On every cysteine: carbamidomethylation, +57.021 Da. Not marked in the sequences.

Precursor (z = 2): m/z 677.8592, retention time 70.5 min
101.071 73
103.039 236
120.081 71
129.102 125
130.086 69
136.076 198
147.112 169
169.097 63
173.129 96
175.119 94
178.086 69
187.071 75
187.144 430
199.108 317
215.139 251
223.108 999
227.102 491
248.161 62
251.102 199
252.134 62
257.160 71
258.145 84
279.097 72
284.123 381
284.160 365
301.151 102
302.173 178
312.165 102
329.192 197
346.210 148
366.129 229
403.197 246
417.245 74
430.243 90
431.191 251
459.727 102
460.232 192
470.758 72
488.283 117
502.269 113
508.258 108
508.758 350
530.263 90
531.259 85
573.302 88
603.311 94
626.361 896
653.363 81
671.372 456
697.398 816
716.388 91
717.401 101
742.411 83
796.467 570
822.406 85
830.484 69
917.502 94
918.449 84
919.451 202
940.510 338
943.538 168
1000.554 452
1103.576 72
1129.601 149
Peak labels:
m/z 175.119: y1 +R
m/z 329.192: y3 +PG
m/z 430.243: y4 +T
m/z 626.361: y6 +PV
m/z 697.398: y7 +A
m/z 796.467: y8 +V
m/z 943.538: y9 +F
m/z 1000.554: y10 +G
m/z 1129.601: y11 +E
m/z 312.165: y3-17
m/z 101.071: a2
m/z 284.123: int PEG
m/z 431.191: int PEGF
m/z 530.263: int PEGFV
m/z 120.081: imm(F)
Hits:
- GAPEGFVAPVTPGR, 99%
Mods: none; Theoretical neutral mass: 1353.7041 Da; Explained intensity: 34%; Backbone bonds with an ion: 9 of 13; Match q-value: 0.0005

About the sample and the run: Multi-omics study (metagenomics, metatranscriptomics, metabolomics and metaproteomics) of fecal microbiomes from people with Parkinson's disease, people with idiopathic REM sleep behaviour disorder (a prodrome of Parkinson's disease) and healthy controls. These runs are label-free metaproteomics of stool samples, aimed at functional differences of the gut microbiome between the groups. Protease for the digest: trypsin. Analysis was carried out on Q Exactive HF.